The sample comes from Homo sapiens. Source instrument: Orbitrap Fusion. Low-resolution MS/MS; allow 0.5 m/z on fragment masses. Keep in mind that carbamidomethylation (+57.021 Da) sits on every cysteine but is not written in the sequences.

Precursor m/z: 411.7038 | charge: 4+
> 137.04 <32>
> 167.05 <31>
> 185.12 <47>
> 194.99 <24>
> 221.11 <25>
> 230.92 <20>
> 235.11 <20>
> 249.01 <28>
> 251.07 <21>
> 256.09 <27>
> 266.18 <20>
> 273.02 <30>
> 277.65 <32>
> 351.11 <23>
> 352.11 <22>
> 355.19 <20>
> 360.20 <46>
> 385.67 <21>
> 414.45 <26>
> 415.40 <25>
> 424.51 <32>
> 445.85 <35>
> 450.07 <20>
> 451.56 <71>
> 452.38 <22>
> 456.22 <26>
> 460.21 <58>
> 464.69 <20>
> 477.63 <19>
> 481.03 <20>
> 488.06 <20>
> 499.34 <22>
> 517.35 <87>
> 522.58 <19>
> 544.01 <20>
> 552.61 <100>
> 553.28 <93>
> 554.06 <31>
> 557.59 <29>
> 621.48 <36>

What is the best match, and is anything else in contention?
1. NCQHANAER[Label:13C(6)15N(4)]PTVAR[Label:13C(6)15N(4)], probability 0.99

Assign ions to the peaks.
552.61 (y10++), 553.28 (y5), 517.35 (y9++), 460.21 (y8++), 185.12 (y1), 360.20 (y6++), 621.48 (y11++), 424.51 (y7++), 167.05 (y1-H2O), 256.09 (y2), 456.22 (y4), 355.19 (y3)

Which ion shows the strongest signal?
Ion: y10++. m/z: 552.61. Corresponds to the last 10 residues (ANAERPTVAR), charge 2+.